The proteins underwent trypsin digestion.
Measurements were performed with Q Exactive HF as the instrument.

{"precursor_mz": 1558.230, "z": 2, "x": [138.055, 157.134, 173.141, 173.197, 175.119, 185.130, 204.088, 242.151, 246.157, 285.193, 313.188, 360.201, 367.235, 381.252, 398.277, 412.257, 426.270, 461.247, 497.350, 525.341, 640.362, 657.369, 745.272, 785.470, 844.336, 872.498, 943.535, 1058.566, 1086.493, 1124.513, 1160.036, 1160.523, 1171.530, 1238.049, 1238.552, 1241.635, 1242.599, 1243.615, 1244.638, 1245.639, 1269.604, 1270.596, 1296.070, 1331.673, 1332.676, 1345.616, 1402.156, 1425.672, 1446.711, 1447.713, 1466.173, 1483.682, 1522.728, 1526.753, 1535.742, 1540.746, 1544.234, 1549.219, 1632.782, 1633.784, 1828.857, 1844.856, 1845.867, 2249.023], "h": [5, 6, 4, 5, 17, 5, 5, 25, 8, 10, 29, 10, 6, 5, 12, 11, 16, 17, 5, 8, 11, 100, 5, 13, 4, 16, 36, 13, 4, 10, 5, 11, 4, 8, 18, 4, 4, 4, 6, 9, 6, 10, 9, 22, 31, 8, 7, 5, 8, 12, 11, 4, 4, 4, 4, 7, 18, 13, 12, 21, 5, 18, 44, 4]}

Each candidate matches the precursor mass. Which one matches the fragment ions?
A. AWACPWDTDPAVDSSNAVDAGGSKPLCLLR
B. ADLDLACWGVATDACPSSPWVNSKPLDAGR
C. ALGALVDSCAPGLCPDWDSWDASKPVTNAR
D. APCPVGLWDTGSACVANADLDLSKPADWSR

Answer: C
Matches among the b and y ions: 2 for A, 2 for B, 27 for C and 2 for D.

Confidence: 0.99
Assigned peaks: 657.369 y6, 943.535 y9, 1332.676 y12 isotope, 313.188 b4, 242.151 b3, 1331.673 y12, 1633.784 y14 isotope, 1238.552 y23^2, 1844.856 y16, 175.119 y1, 461.247 y4, 426.270 b5, 872.498 y8, 1058.566 y10, 785.470 y7, 1549.219 p-H2O^2, 1632.782 y14, 1447.713 y13 isotope, 398.277 a5, 412.257 SKPV internal, 640.362 b7, 1466.173 y28^2, 285.193 a4, 360.201 y3, 1296.070 y24^2, 1245.639 y11 isotope, 525.341 b6, 1446.711 y13, 1345.616 y25^2, 246.157 y2, 1402.156 y26^2, 1244.638 y11, 157.134 a2, 185.130 b2, 1483.682 b16, 1522.728 y29^2